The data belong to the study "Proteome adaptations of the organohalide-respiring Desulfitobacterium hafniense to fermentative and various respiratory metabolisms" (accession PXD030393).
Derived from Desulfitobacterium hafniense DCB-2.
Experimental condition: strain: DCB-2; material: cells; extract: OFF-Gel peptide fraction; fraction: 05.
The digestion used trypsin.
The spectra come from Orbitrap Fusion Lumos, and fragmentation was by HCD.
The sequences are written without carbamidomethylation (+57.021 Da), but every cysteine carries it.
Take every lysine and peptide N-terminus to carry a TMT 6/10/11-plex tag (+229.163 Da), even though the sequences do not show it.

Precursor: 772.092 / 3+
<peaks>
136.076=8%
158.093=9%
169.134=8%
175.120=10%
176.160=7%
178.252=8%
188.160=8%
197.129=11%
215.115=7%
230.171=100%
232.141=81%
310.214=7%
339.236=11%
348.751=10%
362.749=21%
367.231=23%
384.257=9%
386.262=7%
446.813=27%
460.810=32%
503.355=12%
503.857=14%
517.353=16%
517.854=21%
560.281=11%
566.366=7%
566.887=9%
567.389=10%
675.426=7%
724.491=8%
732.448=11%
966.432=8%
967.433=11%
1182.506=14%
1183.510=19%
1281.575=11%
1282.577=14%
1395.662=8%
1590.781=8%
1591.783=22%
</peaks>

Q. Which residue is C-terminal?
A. Arginine (R).

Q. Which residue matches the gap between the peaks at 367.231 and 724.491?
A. The peaks are 357.260 apart, matching lysine (K) with a TMT 6/10/11-plex tag with residue mass 357.258.

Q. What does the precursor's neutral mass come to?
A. 2313.254 Da, found by subtracting 1.00728 from the m/z and multiplying the difference by 3.

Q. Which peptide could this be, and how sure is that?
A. HKPVIVSENYENVDGR [confident]

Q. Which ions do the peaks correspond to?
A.
136.08	Y immonium
158.09	y1-NH3
169.13	int(PV-CO)
175.12	y1
197.13	int(PV)
215.12	y2-NH3
230.17	whole tag
232.14	y2
310.21	int(PVI)
339.24	a1
362.75	b2++
367.23	b1
460.81	b4++
517.35	b5++
517.85	b5++ isotope
560.28	y5
566.89	b6++
567.39	b6++ isotope
724.49	b2
966.43	y8
1182.51	y10
1183.51	y10 isotope
1281.58	y11
1282.58	y11 isotope
1590.78	y14

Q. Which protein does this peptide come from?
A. Uncharacterized protein (Dhaf_1087, B8FZS3), residues 9 to 24.

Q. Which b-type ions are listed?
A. b1, b2, b4, b5 and b6.

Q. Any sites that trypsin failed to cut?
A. No site was missed.